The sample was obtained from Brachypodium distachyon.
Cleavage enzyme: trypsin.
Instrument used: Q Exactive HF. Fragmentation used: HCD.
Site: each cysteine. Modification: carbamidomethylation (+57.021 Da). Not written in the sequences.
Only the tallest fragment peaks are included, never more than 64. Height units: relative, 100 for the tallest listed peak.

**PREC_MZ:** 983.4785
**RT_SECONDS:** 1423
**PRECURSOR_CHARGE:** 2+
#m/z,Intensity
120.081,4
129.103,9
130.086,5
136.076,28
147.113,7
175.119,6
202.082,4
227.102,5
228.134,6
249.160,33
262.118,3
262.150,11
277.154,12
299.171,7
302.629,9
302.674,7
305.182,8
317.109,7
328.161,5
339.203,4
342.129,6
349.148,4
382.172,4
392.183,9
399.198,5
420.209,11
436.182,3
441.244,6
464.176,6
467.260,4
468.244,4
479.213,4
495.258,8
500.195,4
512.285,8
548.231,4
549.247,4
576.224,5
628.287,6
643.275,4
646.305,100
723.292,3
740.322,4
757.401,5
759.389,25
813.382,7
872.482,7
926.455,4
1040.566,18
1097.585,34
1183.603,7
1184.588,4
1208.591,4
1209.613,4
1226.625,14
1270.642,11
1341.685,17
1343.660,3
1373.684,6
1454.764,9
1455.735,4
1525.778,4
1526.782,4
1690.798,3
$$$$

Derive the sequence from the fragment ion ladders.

The precursor ion at m/z 983.4785 carries charge 2+, so its neutral mass is 1964.942 Da.

y series, C-terminal end first, starting from the mass of water plus a proton (19.018):
y1 147.113: +128.095 = K
y3 305.182: +158.069 = tentatively A + S, or G + T, order unknown
y4 420.209: +115.027 = D
y5 549.247: +129.038 = E
y6 646.305: +97.058 = P
y7 759.389: +113.084 = L/I
y8 872.482: +113.093 = L/I
y10 1040.566: +168.084 = tentatively A + P, order unknown
y11 1097.585: +57.019 = G
y12 1226.625: +129.040 = E
y13 1373.684: +147.059 = F
Intact peptide (MH+) less the final y ion: 592.27 = a gap (residues unknown)

b ladder, starting at 1.007 for a proton, read from the N-terminus:
b2 277.154: +276.147 = tentatively L/I + Y, order unknown
b3 392.183: +115.029 = D
b4 479.213: +87.030 = S
b6 740.322: +261.109 = tentatively F + N, order unknown

Given the precursor mass, the b ion at 479.213 and the y ion at 1373.684 break bonds that are 114.06 apart: N

That gives {276.147}DSNFEG{168.084}LLPED{158.069}K; these steps do not settle the rest. I and L are not distinguished.

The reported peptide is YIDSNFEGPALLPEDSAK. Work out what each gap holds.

- YI: calculated 276.147, observed 276.147
- PA: calculated 168.090, observed 168.084
- SA: calculated 158.069, observed 158.069
The peptide's calculated mass is 1964.937 Da.

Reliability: very strong, 99%
Peak labels: 120.081: Imm-F; 129.103: y_1-H2O; 130.086: y_1-NH3; 136.076: Imm-Y; 147.113: y_1; 202.082: internal SN; 227.102: internal PE; 249.160: a_2; 262.118: internal NF; 277.154: b_2; 305.182: y_3; 317.109: internal DSN; 339.203: internal GPAL; 342.129: internal PED; 349.148: internal SNF; 392.183: b_3; 420.209: y_4; 464.176: internal DSNF; 479.213: b_4; 549.247: y_5; 576.224: b_5-NH3; 628.287: y_6-H2O; 646.305: y_6; 723.292: b_6-NH3; 740.322: b_6; 759.389: y_7; 872.482: y_8; 1040.566: y_10; 1097.585: y_11; 1209.613: y_12-NH3; 1226.625: y_12; 1373.684: y_13